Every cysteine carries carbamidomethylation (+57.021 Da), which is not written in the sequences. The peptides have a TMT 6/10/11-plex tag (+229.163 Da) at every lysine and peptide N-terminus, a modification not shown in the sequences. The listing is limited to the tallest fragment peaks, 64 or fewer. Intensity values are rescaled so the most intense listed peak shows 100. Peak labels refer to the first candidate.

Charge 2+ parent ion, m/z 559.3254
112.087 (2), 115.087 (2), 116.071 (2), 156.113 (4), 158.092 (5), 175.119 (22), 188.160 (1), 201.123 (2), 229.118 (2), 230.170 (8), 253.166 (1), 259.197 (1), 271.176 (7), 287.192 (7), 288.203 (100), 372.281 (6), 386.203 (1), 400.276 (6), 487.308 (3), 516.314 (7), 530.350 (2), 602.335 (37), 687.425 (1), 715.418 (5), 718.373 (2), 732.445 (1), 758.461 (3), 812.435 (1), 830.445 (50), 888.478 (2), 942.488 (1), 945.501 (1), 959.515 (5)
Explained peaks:
| m/z | ion |
|---|---|
| 175.119 | y1 |
| 288.203 | y2 |
| 516.314 | y4 |
| 718.373 | y6 |
| 287.192 | b1 |
| 400.276 | b2 |
| 487.308 | b3 |
| 602.335 | b4 |
| 715.418 | b5 |
| 830.445 | b6 |
| 158.092 | y1-NH3 |
| 271.176 | y2-NH3 |
| 386.203 | y3-NH3 |
| 812.435 | b6-H2O |
| 259.197 | a1 |
| 372.281 | a2 |
| 687.425 | a5 |
| 201.123 | int IS |
| 229.118 | int DI |
| 112.087 | Imm-R-NH3 |
| 230.170 | tag ion |
Peptide candidates:
1. GISDIDLR 0.99
PTMs: only the fixed ones | Formula: C45[13C]4H85N12[15N]O16 | Calculated monoisotopic mass: 1116.6342 Da | Explained intensity: 91% | Cleavages seen: 7 of 7 | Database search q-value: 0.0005 | Residues whose order the peaks leave open: none

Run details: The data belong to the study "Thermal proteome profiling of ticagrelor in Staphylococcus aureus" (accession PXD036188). Derived from Staphylococcus aureus. Experimental condition: tmt mix: ticagrelor doses and temperatures (2D thermal proteome profiling). The digesting enzyme was trypsin. Instrument | Q Exactive.